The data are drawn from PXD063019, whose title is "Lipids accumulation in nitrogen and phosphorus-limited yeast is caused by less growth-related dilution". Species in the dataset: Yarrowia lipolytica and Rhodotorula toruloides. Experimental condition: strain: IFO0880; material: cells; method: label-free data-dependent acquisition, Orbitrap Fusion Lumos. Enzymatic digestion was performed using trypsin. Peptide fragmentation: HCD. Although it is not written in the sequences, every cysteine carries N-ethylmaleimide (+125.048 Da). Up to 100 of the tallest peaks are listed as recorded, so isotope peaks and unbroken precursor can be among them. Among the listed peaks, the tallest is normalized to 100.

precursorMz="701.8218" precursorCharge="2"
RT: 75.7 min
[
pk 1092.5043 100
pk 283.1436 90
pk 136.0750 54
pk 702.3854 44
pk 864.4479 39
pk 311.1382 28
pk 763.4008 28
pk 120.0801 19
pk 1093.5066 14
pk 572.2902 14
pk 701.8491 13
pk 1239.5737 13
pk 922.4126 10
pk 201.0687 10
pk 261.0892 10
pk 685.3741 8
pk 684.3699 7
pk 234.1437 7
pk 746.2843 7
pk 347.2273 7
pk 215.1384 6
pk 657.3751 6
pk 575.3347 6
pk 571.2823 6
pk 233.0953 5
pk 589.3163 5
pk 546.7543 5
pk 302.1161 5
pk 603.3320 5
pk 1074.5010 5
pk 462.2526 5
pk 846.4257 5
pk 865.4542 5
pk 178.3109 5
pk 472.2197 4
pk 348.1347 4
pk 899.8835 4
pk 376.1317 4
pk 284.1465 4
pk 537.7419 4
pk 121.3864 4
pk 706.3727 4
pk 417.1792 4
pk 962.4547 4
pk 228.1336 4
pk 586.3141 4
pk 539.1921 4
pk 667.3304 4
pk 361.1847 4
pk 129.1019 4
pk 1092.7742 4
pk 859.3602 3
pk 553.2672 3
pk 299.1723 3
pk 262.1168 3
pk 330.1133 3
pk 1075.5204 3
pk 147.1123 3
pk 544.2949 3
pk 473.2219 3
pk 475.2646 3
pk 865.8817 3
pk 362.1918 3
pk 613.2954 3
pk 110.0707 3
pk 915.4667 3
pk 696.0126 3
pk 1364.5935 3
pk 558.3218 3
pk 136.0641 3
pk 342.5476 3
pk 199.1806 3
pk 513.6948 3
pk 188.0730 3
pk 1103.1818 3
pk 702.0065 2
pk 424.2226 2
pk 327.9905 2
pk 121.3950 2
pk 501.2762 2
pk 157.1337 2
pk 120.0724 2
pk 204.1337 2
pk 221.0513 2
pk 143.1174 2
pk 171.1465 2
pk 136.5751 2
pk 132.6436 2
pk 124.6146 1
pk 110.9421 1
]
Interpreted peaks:
147.1123	y1
234.1437	y2
347.2273	y3
462.2526	y4
575.3347	y5
706.3727	y6
763.4008	y7
864.4479	y8
1092.5043	y9
546.7543	y9++
1239.5737	y10
311.1382	b2
539.1921	b3
129.1019	y1-H2O
846.4257	y8-H2O
1074.5010	y9-H2O
537.7419	y9-H2O++
283.1436	a2
348.1347	internal-FC-CO
376.1317	internal-FC
417.1792	internal-GMLD
120.0801	Imm-F
136.0750	Imm-Y
284.1465	a2 isotope
865.4542	y8 isotope
1093.5066	y9 isotope
What it could be:
1. YFCTGMLDISK: very high, 99%
PTMs: only the fixed ones; Neutral mass: 1401.629 Da; Order not fixed by the main ion series: none